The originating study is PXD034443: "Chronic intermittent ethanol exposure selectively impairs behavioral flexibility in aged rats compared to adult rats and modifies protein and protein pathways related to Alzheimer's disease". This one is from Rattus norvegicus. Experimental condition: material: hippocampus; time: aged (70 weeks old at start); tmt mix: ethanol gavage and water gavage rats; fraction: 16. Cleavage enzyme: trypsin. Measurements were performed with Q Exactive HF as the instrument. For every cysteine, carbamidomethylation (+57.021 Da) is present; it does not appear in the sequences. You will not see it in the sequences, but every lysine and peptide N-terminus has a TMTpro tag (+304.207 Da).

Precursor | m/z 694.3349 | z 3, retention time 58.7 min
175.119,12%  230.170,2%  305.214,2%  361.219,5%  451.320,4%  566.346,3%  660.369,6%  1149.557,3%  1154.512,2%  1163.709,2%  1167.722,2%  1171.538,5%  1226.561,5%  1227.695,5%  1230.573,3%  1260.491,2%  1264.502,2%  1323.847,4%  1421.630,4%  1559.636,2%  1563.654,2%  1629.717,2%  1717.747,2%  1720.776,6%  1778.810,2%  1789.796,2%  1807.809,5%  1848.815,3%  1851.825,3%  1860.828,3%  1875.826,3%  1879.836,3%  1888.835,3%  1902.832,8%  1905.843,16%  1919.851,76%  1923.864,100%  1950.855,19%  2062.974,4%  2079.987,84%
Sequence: FSNQETCVEIGESVR and a sodium ion in place of a proton (+21.982 Da), position not fixed by the fragments, probability 40%; alternatively anything else, probability 60%
Measured neutral mass: 2079.983 Da
Annotated peaks:
* 175.119 = y1
* 1720.776 = b12
* 660.369 = y6
* 361.219 = y3
* 1807.809 = b13
* 1421.630 = b9
* 1149.557 = y10
* 1789.796 = b13-H2O
* 1629.717 = y14
* 305.214 = whole tag